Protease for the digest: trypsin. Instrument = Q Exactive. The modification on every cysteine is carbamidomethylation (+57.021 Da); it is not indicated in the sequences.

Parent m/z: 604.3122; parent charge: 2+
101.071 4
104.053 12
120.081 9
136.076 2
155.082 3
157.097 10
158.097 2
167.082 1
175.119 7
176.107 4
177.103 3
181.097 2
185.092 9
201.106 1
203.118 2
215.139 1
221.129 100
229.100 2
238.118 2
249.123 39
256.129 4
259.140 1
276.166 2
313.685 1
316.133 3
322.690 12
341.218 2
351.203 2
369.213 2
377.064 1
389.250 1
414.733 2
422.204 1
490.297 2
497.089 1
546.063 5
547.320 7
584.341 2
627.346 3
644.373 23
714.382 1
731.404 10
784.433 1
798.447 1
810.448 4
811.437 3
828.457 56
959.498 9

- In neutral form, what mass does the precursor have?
  Neutral mass = 2 × (m/z − 1.00728) = 1206.610 Da.

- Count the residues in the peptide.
  Residues: 11.

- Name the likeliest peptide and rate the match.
  TFMPSPGTITR (confidence 99%)

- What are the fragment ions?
  * 175.12 = y1
* 276.17 = y2
* 389.25 = y3
* 490.30 = y4
* 547.32 = y5
* 644.37 = y6
* 322.69 = y6^2+
* 731.40 = y7
* 828.46 = y8
* 414.73 = y8^2+
* 959.50 = y9
* 249.12 = b2
* 259.14 = y2-NH3
* 627.35 = y6-NH3
* 313.69 = y6-H2O^2+
* 714.38 = y7-NH3
* 810.45 = y8-H2O
* 811.44 = y8-NH3
* 221.13 = a2
* 155.08 = internal PG
* 157.10 = internal PS-CO
* 167.08 = internal PS-H2O
* 185.09 = internal PS
* 201.11 = internal MP-CO
* 215.14 = internal TI
* 229.10 = internal MP
* 238.12 = internal PGT-H2O
* 256.13 = internal PGT
* 316.13 = internal MPS
* 369.21 = internal PGTI
* 104.05 = imm(M)
* 120.08 = imm(F)

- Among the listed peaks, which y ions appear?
  y1, y2, y3, y4, y5, y6, y7, y8 and y9.

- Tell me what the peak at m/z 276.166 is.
  Peak at m/z 276.166, assigned y2: the last 2 residues (TR), charge 1+.

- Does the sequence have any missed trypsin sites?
  There are none.